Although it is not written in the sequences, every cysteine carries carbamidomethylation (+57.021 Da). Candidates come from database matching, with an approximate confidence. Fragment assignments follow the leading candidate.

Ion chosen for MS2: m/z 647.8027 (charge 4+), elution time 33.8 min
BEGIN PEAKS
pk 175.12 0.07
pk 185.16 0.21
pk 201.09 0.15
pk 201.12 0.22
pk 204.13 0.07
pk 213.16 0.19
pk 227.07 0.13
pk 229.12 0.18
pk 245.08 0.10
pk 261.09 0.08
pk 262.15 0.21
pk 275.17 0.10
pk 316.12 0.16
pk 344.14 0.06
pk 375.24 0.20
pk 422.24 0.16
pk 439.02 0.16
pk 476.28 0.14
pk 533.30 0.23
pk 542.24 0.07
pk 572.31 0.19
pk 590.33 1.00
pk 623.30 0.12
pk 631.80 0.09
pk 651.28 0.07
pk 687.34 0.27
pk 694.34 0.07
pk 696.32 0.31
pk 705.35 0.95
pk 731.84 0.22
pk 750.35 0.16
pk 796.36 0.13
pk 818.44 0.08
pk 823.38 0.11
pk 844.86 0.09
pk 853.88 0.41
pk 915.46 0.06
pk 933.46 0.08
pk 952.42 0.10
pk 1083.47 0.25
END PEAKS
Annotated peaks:
ion	m/z
y1	175.12
y2	262.15
y3	375.24
y4	476.28
y5	533.30
y6	590.33
y7	705.35
y8	818.44
y9	933.46
y12 2+	631.80
y6-H2O	572.31
y7-H2O	687.34
y9-H2O	915.46
int AE	201.09
int LS	201.12
int ED-H2O	227.07
int DL	229.12
int ED	245.08
int AED	316.12
int DLD	344.14
Ranking:
- LQQHQSM[+15.9949]PGTMAEAEDLDGGTLSR, 55%
- LQQHQSMPGTM[+15.9949]AEAEDLDGGTLSR, 35%
The site of the modification is ambiguous.
Taxon: Homo sapiens

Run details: Origin (species): Homo sapiens. Protein digestion was performed with trypsin. These are HCD spectra.